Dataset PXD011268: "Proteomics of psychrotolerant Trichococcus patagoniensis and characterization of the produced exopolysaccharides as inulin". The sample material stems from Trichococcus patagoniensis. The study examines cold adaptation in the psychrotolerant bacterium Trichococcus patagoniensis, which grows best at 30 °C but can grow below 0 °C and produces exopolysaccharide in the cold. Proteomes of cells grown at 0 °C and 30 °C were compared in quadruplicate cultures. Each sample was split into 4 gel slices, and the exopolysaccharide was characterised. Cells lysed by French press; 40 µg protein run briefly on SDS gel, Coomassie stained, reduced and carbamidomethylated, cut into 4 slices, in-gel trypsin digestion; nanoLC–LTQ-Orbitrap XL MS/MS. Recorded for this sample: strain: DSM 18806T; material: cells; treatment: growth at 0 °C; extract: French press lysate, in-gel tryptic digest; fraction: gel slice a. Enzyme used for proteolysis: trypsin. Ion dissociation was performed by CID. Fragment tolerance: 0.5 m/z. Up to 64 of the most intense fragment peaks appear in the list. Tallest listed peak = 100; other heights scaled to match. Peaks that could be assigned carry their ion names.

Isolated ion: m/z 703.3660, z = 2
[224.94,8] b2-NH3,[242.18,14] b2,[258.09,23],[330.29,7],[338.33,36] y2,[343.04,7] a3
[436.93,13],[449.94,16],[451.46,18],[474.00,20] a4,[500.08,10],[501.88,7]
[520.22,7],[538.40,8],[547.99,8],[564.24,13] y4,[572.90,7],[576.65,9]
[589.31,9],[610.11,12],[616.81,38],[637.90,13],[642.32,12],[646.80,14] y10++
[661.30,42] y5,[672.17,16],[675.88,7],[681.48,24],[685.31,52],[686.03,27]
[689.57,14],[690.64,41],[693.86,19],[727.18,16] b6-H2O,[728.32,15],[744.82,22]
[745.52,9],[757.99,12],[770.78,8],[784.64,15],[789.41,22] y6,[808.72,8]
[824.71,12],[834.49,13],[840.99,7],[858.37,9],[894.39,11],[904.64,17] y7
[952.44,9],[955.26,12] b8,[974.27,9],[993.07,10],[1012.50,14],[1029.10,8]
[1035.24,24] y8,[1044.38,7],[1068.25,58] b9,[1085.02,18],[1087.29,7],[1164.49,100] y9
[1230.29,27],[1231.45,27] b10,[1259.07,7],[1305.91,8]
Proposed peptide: IQEMDQPIIYR
Conf.: very high
PTMs: none; Explained intensity: 39%; Protein: SNF2 family DNA or RNA helicase (C8U37_10916, A0A2T5IKA2); Species: Trichococcus patagoniensis; Stretches of unproven order: none